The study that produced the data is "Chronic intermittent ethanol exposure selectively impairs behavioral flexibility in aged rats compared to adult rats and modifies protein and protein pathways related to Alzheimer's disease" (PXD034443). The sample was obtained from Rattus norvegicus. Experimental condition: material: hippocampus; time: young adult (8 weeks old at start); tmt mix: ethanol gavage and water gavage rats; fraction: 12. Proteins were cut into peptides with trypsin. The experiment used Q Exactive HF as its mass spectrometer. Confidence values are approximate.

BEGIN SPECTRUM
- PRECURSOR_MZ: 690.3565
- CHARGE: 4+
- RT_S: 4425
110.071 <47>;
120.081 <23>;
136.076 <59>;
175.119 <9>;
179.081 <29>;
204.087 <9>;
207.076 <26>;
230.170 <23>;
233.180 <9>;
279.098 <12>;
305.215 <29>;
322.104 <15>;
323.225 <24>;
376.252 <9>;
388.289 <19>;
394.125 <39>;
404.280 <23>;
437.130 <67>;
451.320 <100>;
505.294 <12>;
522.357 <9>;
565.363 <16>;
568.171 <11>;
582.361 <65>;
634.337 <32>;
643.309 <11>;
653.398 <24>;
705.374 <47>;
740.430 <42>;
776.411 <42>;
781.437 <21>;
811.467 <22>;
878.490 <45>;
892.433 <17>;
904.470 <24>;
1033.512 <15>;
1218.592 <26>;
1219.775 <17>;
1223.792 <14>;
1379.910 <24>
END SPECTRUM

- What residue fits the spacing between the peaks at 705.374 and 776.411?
  Between the peaks lies a gap of 71.037, matching alanine (A), for which the residue mass is 71.037.

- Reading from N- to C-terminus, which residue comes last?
  Lysine, written K.

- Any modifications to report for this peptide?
  Yes. To report: a TMTpro tag on the N-terminus and a TMTpro tag on K20.

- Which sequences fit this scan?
  [TMTpro]-AEEAAQENASDYLAIPSENK[TMTpro]
Conf.: very high, 99%

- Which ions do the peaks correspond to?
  {"136.076": "imm. Y", "279.098": "int. DY", "305.215": "intact tag", "376.252": "b1", "451.320": "y1", "505.294": "b2", "565.363": "y2", "634.337": "b3", "705.374": "b4", "776.411": "b5", "781.437": "y4", "878.490": "y5", "904.470": "b6", "1033.512": "b7", "1218.592": "b9"}

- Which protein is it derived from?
  Sodium channel regulatory subunit beta-3 (Scn3b, Q9JK00), residues 187 to 206.

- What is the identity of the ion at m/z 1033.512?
  The identity of the m/z 1033.512 peak is b7: the first 7 residues (AEEAAQE), charge 1+.

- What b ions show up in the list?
  b1, b2, b3, b4, b5, b6, b7 and b9.